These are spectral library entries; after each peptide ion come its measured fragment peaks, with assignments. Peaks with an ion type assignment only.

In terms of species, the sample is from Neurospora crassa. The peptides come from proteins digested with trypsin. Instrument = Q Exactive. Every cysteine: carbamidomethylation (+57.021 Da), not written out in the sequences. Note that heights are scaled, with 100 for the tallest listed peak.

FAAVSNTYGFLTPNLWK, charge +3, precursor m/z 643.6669
120.081=100% [immonium F]
136.076=77% [immonium Y]
657.373=32% [y5]
219.113=20% [b2]
325.187=18% [PNL internal]
191.118=16% [a2]
212.103=15% [PN internal]
758.420=14% [y6]
290.150=14% [b3]
333.192=13% [y2]
129.102=12% [y1-18]
147.113=10% [y1]
159.092=7% [immonium W]
130.086=6% [y1-17]
1075.595=6% [y9]
871.504=6% [y7]
426.235=6% [LTPN internal]
303.130=6% [SNT internal]
446.277=6% [y3]
361.223=5% [a4]
215.139=5% [LT internal]
187.144=5% [LT-28 internal]
389.218=5% [b4]
Confidence: 99%